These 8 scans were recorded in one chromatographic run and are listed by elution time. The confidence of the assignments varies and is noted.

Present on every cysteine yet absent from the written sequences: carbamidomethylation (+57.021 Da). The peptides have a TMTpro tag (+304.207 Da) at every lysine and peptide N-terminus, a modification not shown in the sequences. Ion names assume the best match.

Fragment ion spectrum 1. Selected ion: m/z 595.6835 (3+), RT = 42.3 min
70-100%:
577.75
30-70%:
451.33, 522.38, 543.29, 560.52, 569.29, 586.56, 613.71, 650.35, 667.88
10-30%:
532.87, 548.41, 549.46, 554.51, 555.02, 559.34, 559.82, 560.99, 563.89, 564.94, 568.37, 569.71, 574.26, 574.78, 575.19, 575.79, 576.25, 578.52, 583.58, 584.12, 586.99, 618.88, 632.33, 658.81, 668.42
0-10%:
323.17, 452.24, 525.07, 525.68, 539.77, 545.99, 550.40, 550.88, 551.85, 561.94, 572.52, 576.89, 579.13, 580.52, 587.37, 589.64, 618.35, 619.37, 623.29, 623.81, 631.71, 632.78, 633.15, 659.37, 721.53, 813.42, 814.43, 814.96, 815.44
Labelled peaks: 451.33 -> y1, 452.24 -> y1 iso1, 522.38 -> y2, 532.87 -> b9++, 560.52 -> a3, 568.37 -> b10++, 632.33 -> b11++ or y3-H2O, 650.35 -> y3, 667.88 -> b12++, 721.53 -> y4
Best hit: AIVSGSSGTAQAK, 0.80
Precursor neutral mass: 1784.029 Da

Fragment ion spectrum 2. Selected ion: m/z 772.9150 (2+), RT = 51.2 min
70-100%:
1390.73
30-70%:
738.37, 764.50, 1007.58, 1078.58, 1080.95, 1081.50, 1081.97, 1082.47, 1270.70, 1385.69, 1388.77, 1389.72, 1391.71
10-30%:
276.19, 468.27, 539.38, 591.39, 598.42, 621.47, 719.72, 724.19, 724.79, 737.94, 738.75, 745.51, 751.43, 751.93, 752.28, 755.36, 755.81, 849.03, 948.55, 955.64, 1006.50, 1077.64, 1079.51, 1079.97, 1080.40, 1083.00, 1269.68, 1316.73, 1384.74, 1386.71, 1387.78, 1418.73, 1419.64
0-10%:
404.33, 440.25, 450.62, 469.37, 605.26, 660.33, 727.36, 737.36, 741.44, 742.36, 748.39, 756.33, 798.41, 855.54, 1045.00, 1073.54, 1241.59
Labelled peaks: 276.19 -> y2, 440.25 -> a1, 468.27 -> b1, 469.37 -> b1 iso1, 539.38 -> b2, 591.39 -> y5, 598.42 -> a3, 727.36 -> b4, 798.41 -> b5, 855.54 -> b6, 1006.50 -> y10, 1077.64 -> y11, 1269.68 -> b10
Best hit: YASTAGVSVETR, 0.65
Precursor neutral mass: 1543.815 Da

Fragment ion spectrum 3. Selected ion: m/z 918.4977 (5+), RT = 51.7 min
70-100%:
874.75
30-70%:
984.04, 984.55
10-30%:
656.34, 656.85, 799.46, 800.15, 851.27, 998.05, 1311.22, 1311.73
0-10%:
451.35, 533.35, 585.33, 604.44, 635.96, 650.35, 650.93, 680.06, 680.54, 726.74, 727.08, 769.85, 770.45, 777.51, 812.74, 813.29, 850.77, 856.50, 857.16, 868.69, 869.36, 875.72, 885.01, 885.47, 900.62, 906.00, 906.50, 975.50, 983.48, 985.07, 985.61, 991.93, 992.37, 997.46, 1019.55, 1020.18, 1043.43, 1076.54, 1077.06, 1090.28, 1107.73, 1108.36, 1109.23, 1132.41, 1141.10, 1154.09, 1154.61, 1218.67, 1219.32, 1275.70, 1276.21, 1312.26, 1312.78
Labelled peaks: 680.54 -> y3, 799.46 -> y9++, 851.27 -> b16+++, 856.50 -> y10++, 874.75 -> b17+++, 885.01 -> y11++, 906.00 -> b9++, 984.04 -> y13++, 1019.55 -> y14++, 1076.54 -> y15++, 1154.09 -> b14++, 1311.22 -> b17++
Best hit: DKPGKDEGAPGNVEENAPTGNPTETGKNDK picked at isotope +1, 0.95
Precursor neutral mass: 4587.452 Da (M+1 peak)

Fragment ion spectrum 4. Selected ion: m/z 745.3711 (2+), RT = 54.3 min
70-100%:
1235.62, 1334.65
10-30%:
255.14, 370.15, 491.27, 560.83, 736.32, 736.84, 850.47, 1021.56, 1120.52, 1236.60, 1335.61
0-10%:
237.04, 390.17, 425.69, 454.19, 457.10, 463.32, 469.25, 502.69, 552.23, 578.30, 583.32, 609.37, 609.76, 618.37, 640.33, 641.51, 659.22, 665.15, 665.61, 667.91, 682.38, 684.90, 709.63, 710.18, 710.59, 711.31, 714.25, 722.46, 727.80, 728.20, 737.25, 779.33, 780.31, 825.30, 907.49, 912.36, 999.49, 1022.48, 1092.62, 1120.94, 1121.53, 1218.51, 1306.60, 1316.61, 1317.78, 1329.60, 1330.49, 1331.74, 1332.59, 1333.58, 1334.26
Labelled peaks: 255.14 -> y2, 370.15 -> y3, 463.32 -> a1, 469.25 -> y4, 491.27 -> b1, 578.30 -> b2, 640.33 -> y6, 641.51 -> y6 iso1, 736.32 -> precursor-H2O++, 779.33 -> b4, 780.31 -> b4 iso1, 850.47 -> b5, 907.49 -> b6, 912.36 -> y9, 999.49 -> y10, 1021.56 -> b7, 1022.48 -> b7 iso1, 1120.52 -> b8, 1218.51 -> b9-NH3, 1235.62 -> b9, 1236.60 -> b9 iso1, 1316.61 -> b10-H2O, 1317.78 -> b10-H2O iso1, 1334.65 -> b10, 1335.61 -> b10 iso1
Best hit: WSSNAGNVDVH, 0.99
Error: -0.4 ppm; Precursor neutral mass: 1488.728 Da; Termini: one end was not made by the enzyme

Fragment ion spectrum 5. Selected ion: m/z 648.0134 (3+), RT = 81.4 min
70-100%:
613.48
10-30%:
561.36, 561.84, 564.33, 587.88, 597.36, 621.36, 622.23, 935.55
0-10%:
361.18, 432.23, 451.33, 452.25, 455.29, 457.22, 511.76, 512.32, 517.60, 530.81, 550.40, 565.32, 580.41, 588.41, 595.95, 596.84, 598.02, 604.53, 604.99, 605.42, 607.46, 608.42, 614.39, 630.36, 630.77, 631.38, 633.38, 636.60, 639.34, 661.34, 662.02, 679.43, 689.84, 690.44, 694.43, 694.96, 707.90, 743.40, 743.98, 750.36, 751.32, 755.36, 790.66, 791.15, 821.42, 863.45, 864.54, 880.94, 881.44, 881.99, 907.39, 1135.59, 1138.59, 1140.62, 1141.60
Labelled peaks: 561.36 -> b7++, 564.33 -> y4, 565.32 -> y4 iso1, 580.41 -> b2, 587.88 -> b8-H2O++, 596.84 -> b8++, 621.36 -> y5, 750.36 -> y6, 821.42 -> y7
Best hit: FQESILVAEGPERY, 0.90
Error: +0.8 ppm; Precursor neutral mass: 1941.018 Da; Termini: one end was not made by the enzyme

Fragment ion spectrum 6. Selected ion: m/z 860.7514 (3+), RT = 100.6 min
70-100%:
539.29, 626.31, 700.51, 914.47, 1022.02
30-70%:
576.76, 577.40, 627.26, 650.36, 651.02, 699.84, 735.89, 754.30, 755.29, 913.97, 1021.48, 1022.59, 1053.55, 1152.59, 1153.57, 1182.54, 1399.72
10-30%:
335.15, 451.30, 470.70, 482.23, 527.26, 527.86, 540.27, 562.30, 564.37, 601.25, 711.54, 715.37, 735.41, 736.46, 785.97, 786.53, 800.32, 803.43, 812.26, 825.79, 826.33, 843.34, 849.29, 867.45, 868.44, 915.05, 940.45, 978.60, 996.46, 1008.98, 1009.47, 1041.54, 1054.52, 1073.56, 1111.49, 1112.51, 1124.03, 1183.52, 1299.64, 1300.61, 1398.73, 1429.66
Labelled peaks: 335.15 -> y2, 482.23 -> y3, 539.29 -> y4 or b2, 626.31 -> y5, 627.26 -> y5 iso1, 699.84 -> b10++, 735.41 -> b11++, 754.30 -> y6, 755.29 -> y6 iso1, 867.45 -> y7, 913.97 -> b14++, 940.45 -> b6, 996.46 -> y8, 1021.48 -> y18++ or b16++, 1053.55 -> b7, 1054.52 -> b7 iso1, 1111.49 -> y9, 1124.03 -> b18++, 1152.59 -> b8, 1153.57 -> b8 iso1, 1182.54 -> y10, 1183.52 -> y10 iso1, 1299.64 -> b9, 1398.73 -> b10
Best hit: YANDN[Deamidated]GIVFVADEIQSGFCR, 0.75 or YAN[Deamidated]DNGIVFVADEIQSGFCR, 0.15
Positional isomers that this scan does not fully resolve.
Precursor neutral mass: 2579.232 Da

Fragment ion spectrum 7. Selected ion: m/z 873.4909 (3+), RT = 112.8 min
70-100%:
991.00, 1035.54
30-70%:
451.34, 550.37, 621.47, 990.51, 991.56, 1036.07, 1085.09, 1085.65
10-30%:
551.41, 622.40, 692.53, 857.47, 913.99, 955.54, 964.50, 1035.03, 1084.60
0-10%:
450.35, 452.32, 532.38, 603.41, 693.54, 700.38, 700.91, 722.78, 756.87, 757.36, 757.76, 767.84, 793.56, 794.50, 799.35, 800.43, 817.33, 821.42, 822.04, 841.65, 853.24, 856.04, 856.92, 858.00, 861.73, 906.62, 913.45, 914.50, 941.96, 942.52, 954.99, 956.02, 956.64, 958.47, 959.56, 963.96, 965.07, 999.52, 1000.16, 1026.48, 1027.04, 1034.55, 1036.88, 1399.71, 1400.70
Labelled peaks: 451.34 -> y1, 452.32 -> y1 iso1, 550.37 -> y2, 603.41 -> y3-H2O, 621.47 -> y3, 622.40 -> y3 iso1, 692.53 -> y4, 693.54 -> y4 iso1, 700.38 -> b9++, 756.87 -> b10++, 793.56 -> y5, 794.50 -> y5 iso1, 821.42 -> b11++, 856.92 -> b12++, 913.45 -> b13++, 942.52 -> b5, 954.99 -> b14-H2O++, 964.50 -> b14++, 990.51 -> b15-H2O++, 1035.54 -> b16++, 1084.60 -> b17++, 1399.71 -> b9, 1400.70 -> b9 iso1
Best hit: VFLDYQDDVLEALTAAVK, 0.90
Error: +0.3 ppm; Precursor neutral mass: 2617.451 Da; Termini: one end was not made by the enzyme

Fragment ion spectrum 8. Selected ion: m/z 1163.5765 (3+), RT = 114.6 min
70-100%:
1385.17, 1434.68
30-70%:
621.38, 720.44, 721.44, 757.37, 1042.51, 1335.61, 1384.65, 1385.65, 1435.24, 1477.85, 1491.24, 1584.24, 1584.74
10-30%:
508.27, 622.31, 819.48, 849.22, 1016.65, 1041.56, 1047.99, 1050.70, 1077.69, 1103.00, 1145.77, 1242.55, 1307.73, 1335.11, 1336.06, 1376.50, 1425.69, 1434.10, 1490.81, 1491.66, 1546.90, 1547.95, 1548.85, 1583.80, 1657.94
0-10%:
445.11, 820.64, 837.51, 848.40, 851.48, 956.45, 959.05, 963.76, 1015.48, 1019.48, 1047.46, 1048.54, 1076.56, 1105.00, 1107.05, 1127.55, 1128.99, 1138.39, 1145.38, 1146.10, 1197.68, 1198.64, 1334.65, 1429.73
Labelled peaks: 508.27 -> y3, 621.38 -> y4, 622.31 -> y4 iso1, 720.44 -> y5, 721.44 -> y5 iso1, 819.48 -> y6, 1047.46 -> b7, 1076.56 -> y9, 1077.69 -> y18++, 1197.68 -> b19-H2O++, 1242.55 -> b20++, 1334.65 -> b10, 1335.61 -> b22++, 1384.65 -> b23++, 1429.73 -> b11-H2O, 1434.68 -> b24++, 1490.81 -> b25++, 1546.90 -> b12, 1547.95 -> b12 iso1, 1584.24 -> b26++
Best hit: EAIEQATGTELVDEEYDDVADAVVLWFR picked at isotope +1, 0.85
Precursor neutral mass: 3487.708 Da (M+1 peak)

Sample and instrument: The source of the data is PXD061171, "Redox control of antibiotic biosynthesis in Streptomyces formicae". The biological source of the sample is Streptomyces formicae. The study examines how the formicamycin biosynthetic gene cluster in Streptomyces formicae is regulated by its pathway-specific regulators, including the redox-sensitive MarR-family repressor ForJ. Whole-cell proteomics compared wild type with a forJ deletion mutant grown on solid medium, using TMT16plex multiplexing with high-pH reversed-phase fractionation. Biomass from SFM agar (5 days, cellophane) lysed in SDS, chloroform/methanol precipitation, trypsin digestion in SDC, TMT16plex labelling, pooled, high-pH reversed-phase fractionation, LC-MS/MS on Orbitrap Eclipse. Conditions of this sample: material: whole-cell biomass; medium: SFM agar; time: 5 days growth. Digestion protease: trypsin. Spectra were recorded on Orbitrap Eclipse using CID fragmentation. MS2 resolution: low (0.5 m/z tolerance).